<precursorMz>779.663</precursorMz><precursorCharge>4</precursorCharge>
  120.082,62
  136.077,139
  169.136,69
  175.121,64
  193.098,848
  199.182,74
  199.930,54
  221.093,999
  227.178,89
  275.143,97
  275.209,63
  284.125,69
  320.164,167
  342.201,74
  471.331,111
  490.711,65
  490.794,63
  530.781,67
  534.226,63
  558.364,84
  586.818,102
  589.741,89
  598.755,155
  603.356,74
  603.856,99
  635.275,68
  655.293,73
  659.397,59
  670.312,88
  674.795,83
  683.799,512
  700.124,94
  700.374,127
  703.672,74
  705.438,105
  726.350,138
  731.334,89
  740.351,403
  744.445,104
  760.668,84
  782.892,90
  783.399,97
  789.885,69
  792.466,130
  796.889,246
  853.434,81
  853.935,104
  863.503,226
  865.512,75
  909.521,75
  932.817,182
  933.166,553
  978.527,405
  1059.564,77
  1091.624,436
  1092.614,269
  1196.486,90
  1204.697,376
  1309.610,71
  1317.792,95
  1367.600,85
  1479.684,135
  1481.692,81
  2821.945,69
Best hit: GYVPADMHEGLESEIGLILLDASFSPVKK
Probability correct: 0.99
Theoretical neutral mass: 3114.5947 Da
Bonds covered: 14 of 28
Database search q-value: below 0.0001
Source protein: DNA-directed RNA polymerase subunit alpha (rpoA, A0A4P6HMG9)
Position in protein: 161-189
Stretches of unproven order: G1-Y2, P4-S13, E14-I15, G16-L17, P26-V27
Peaks accounted for:
  120.082,62 imm. F
  136.077,139 imm. Y
  169.136,69 ?
  175.121,64 ?
  193.098,848 a2+
  199.182,74 internal LI-CO
  199.930,54 ?
  221.093,999 b2+
  227.178,89 internal LI
  275.143,97 ?
  275.209,63 y2+
  284.125,69 internal PAD
  320.164,167 b3+
  342.201,74 ?
  471.331,111 y4+
  490.711,65 ?
  490.794,63 ?
  530.781,67 ?
  534.226,63 ?
  558.364,84 y5+
  586.818,102 ?
  589.741,89 ?
  598.755,155 ?
  603.356,74 ?
  603.856,99 ?
  635.275,68 ?
  655.293,73 ?
  659.397,59 y12++
  670.312,88 ?
  674.795,83 ?
  683.799,512 ?
  700.124,94 ?
  700.374,127 ?
  703.672,74 ?
  705.438,105 y6+
  726.350,138 ?
  731.334,89 ?
  740.351,403 ?
  744.445,104 y14++
  760.668,84 ?
  782.892,90 ?
  783.399,97 ?
  789.885,69 ?
  792.466,130 y7+
  796.889,246 ?
  853.434,81 ?
  853.935,104 ?
  863.503,226 y8+
  865.512,75 y16++
  909.521,75 ?
  932.817,182 y26+++
  933.166,553 ?
  978.527,405 y9+
  1059.564,77 ?
  1091.624,436 y10+
  1092.614,269 ?
  1196.486,90 ?
  1204.697,376 y11+
  1309.610,71 ?
  1317.792,95 y12+
  1367.600,85 ?
  1479.684,135 ?
  1481.692,81 ?
  2821.945,69 ?

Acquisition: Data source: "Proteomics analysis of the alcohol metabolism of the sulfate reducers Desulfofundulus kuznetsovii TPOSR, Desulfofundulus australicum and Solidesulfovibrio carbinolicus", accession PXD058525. Conditions of this sample: material: cells; genotype: wild type; treatment: electron donor: methanol; dose: 20 mM; medium: sulfate basal medium with cobalt and vitamin B12; time: mid-exponential phase. The protease here was trypsin. Acquisition details: instrument Orbitrap Exploris 480, fragmentation HCD.